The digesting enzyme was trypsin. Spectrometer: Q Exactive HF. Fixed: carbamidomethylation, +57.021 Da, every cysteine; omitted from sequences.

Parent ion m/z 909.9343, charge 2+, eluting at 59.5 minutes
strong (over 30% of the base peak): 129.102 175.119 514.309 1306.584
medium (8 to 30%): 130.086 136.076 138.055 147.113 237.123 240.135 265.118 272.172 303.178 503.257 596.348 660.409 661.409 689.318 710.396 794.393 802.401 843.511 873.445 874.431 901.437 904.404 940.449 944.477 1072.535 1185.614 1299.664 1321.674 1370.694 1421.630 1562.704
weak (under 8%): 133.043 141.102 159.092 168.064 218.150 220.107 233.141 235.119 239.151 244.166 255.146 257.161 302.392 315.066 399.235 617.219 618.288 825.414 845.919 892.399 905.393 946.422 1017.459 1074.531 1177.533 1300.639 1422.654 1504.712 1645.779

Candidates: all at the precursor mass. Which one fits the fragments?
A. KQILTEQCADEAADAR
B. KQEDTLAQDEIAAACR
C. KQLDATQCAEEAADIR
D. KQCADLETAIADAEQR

D, that is, KQCADLETAIADAEQR. b and y ion matches: 5 for A, 3 for B, 4 for C and 11 for D.

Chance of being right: 99%
Fragment matches: 133.043 = immonium C(cam), 175.119 = y1+, 239.151 = b2-H2O+, 240.135 = b2-NH3+, 257.161 = b2+, 303.178 = y2+, 503.257 = y4+, 618.288 = y5+, 689.318 = y6+, 802.401 = y7+, 873.445 = y8+, 901.437 = precursor-NH3++, 946.422 = b8+, 1017.459 = b9+, 1562.704 = y14+